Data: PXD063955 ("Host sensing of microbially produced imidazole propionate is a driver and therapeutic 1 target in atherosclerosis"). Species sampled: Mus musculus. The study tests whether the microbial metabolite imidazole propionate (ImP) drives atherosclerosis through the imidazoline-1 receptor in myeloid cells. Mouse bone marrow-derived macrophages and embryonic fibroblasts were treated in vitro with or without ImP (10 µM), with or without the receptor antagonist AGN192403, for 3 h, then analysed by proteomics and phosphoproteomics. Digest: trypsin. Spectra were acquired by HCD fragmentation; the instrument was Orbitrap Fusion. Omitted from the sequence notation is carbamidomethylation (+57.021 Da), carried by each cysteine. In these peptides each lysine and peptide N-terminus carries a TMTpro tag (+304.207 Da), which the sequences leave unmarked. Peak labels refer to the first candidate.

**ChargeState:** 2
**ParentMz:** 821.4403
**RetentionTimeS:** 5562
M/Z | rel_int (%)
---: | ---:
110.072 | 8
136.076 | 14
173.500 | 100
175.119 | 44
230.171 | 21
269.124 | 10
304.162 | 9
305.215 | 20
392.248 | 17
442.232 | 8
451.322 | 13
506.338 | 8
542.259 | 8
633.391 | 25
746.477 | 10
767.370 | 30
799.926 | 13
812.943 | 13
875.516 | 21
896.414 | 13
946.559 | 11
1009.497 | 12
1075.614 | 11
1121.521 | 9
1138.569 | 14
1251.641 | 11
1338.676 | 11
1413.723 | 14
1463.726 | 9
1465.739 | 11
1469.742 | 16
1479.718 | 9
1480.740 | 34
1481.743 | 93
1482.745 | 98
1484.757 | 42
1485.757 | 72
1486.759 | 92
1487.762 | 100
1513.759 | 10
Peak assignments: 175.119 (y1), 304.162 (y2), 767.370 (y6), 896.414 (y7), 1009.497 (y8), 392.248 (b1), 633.391 (b3), 746.477 (b4), 875.516 (b5), 946.559 (b6), 442.232 (internal QLEA), 136.076 (imm. Y), 305.215 (intact tag)
Call: SLQLEAQTYER
P(correct): 0.99
Alternative assignments: n/a
Formula: C65[13C]7H117N17[15N]2O24
Mass error: -2.1 ppm
Backbone bonds with an ion: 7 of 10
Protein: E3 ubiquitin-protein ligase ARIH2 (Arih2, Q9Z1K6)
Protein positions: 377-387
Measured neutral mass: 1640.866 Da
Order not shown by the fragments: L2-Q3, Q7-Y9